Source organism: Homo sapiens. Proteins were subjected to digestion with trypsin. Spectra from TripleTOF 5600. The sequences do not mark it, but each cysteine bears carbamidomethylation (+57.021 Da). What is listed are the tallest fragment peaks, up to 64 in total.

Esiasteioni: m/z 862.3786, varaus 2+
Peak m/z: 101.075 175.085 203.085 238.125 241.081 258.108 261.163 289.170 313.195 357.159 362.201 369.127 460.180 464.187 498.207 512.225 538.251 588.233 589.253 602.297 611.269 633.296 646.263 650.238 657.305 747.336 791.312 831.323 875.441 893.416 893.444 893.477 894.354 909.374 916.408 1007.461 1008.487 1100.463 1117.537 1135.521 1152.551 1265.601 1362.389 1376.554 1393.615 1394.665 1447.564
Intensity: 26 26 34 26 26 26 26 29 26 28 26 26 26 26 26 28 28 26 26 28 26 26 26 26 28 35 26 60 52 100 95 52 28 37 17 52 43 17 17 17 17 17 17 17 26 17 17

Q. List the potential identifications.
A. MAQEEQNPGTEFTNK - confident, 99%

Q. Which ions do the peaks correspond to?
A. 203.09: b2, 362.20: y3, 460.18: b4, 831.32: b7, 875.44: y8-H2O, 893.44: y8, 1007.46: y9, 1117.54: y10-H2O, 1135.52: y10, 1393.62: y12

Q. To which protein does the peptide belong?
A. Cytochrome P450 2S1 (CYP2S1, Q96SQ9), residues 276 to 290.